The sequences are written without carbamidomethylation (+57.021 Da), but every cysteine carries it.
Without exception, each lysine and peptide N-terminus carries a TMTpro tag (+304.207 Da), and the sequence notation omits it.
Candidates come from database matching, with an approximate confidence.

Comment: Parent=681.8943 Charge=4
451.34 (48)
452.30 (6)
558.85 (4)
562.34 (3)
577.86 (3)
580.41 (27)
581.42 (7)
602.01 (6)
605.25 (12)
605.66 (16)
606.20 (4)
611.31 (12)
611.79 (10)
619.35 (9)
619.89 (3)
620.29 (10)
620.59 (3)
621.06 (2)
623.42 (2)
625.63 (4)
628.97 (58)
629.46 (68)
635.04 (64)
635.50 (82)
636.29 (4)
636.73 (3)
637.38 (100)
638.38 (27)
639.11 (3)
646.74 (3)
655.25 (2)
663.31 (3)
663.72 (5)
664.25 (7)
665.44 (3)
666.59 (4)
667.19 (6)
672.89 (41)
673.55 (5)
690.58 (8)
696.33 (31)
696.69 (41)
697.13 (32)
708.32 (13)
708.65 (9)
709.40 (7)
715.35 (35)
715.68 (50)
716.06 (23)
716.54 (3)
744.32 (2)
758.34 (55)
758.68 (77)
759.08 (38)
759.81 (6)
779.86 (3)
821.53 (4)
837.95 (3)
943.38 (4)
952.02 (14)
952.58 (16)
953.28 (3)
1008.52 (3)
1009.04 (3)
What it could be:
1) PRPSRLVFSDVDETLISGK	80%
Fragment ions:
y1 451.34
y1 M+1 452.30
b8 2+ 629.46
b14 3+ 635.50
b3-H2O 637.38
b3-H2O M+1 638.38
b9 2+ 672.89
y4 708.32
b18 3+ 759.08
y5 821.53
b14 2+ 952.58

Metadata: The sample is from Streptomyces formicae. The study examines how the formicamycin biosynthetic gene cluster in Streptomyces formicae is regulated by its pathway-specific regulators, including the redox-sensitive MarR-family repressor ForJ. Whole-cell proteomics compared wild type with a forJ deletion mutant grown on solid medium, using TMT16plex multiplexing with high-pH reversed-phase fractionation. Conditions of this sample: material: whole-cell biomass; medium: SFM agar; time: 5 days growth. Proteolysis: trypsin. Acquisition: CID on Orbitrap Eclipse. Fragments were measured at unit resolution, so match them within 0.5 m/z.